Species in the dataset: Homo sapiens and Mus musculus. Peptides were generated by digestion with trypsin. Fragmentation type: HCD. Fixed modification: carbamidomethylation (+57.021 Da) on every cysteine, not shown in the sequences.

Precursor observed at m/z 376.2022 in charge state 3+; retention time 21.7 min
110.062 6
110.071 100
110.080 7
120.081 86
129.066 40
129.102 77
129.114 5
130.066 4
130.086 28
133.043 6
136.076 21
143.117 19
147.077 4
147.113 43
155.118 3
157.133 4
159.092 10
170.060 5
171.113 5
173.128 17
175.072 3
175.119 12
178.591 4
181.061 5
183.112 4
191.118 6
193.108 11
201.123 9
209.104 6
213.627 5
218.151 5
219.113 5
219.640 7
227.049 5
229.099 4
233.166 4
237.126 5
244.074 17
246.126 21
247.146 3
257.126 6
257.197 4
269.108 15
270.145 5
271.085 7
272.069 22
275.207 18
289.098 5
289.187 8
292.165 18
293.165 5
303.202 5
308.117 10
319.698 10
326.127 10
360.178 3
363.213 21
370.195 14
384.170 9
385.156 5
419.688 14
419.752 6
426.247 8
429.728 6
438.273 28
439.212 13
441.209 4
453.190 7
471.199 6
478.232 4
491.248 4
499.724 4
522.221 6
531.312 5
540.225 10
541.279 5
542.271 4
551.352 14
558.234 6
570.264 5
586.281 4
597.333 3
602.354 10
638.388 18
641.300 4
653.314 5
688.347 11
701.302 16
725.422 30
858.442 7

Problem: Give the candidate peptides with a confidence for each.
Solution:
  QCLSSLYKK, probability 99%

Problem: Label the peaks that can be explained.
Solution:
129.102 y1-H2O
130.086 y1-NH3
133.043 imm C(cam)
136.076 imm Y
147.113 y1
219.640 y3²⁺
257.197 y2-H2O
271.085 b2-H2O
272.069 b2-NH3
275.207 y2
289.098 b2
319.698 y5²⁺
363.213 y6²⁺
370.195 parent-H2O³⁺
384.170 b3-H2O
385.156 b3-NH3
419.752 y7²⁺
438.273 y3
471.199 b4-H2O
551.352 y4
558.234 b5-H2O
638.388 y5
725.422 y6
Looks chimeric with: HMGLFDHAAK (3+), giving y2 218.151, b2 269.108, y3 289.187, b3 326.127, y4 426.247, b4 439.212, b5 586.281